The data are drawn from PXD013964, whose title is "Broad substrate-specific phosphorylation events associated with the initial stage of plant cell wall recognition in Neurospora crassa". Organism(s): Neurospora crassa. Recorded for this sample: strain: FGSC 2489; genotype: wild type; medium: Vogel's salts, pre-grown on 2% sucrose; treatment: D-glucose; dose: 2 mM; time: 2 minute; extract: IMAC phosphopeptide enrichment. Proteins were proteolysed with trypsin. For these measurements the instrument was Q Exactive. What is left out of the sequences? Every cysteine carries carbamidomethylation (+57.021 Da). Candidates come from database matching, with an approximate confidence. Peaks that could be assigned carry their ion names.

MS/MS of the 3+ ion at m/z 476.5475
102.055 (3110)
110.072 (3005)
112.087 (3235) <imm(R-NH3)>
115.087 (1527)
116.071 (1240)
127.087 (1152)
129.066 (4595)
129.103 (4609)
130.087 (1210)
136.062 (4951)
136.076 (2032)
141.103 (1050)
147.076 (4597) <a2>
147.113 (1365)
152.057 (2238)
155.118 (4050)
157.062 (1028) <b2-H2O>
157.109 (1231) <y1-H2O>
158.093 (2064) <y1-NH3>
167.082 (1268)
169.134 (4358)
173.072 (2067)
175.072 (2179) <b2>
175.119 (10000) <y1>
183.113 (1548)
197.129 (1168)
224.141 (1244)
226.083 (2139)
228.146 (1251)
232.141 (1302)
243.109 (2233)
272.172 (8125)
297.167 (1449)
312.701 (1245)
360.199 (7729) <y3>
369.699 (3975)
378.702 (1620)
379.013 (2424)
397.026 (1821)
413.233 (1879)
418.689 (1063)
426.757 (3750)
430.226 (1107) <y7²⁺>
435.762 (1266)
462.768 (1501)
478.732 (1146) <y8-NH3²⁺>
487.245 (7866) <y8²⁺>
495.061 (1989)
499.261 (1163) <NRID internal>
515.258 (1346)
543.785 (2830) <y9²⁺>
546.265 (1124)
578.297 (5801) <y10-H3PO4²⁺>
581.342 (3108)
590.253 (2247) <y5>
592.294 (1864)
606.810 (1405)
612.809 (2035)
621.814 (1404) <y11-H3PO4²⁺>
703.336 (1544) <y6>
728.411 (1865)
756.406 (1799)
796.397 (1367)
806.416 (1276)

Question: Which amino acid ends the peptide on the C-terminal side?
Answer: R, arginine.

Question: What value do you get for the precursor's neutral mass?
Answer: With 1.00728 as the proton mass, (m/z − 1.00728) × 3 = 1426.621 Da.

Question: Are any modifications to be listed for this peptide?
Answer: Yes. On the peptide: phosphorylation on S3.

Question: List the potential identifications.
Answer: SSS(ph)INRIDDANR - 0.98

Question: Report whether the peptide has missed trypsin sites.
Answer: No cut occurred after R6, so the count is 1.

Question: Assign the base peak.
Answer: m/z 175.119 is y1: the last residue (R), charge 1+.